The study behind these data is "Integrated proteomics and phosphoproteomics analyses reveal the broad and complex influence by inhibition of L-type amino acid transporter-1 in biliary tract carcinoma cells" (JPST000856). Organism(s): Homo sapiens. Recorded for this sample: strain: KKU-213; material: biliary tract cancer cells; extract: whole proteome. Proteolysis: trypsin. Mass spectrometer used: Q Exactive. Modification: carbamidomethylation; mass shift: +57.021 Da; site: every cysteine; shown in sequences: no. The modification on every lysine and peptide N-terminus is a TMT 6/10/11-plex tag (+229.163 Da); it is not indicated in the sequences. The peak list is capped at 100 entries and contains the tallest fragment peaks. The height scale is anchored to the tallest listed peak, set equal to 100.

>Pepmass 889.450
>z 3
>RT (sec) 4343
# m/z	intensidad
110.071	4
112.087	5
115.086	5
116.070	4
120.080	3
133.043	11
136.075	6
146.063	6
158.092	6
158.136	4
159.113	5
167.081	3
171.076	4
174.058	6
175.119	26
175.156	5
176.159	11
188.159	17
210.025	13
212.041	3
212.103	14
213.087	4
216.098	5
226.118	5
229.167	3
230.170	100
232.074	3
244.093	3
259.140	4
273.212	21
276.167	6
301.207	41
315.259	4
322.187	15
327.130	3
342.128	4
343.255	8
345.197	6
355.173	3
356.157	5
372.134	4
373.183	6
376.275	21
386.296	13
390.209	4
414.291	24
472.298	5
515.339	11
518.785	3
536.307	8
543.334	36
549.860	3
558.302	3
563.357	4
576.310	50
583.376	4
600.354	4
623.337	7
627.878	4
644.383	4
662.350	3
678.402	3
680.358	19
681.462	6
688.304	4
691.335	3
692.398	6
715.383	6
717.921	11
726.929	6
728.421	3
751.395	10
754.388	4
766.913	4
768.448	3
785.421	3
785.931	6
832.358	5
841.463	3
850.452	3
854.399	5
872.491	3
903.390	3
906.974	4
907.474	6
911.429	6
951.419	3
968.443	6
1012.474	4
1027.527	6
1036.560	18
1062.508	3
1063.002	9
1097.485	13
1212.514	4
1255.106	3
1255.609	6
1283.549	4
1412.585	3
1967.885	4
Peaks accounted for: 175.119: y1, 276.167: y2, 390.209: y3, 576.310: y5, 691.335: y6, 854.399: y7, 968.443: y8, 1097.485: y9, 1212.514: y10, 1283.549: y11, 1412.585: y12, 1062.508: y16++, 301.207: b1, 414.291: b2, 543.334: b3, 768.448: b5, 563.357: b6++, 627.878: b7++, 692.398: b8++, 906.974: b12++, 158.092: y1-NH3, 259.140: y2-NH3, 373.183: y3-NH3, 558.302: y5-H2O, 951.419: y8-NH3, 273.212: a1, 386.296: a2, 515.339: a3, 583.376: int. PQK, 841.463: int. PQKEE, 112.087: immonium R-NH3, 136.075: immonium Y, 230.170: tag ion, 907.474: b12++ M+1
Interpretation: AIEPQKEEADENYN[Deamidated]SVNTR [0.99]
Modified residues: deamidation on N14
Elemental formula: C107[13C]8H182N28[15N]2O42
Matched intensity: 52%
Backbone bonds with an ion: 16 of 18
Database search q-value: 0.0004
From protein: Syntaxin-4 (STX4, Q12846)
Position in protein: 103-121
Taxon: Homo sapiens
Precursor neutral mass: 2665.328 Da
Order not shown by the fragments: P4-Q5, S15-V16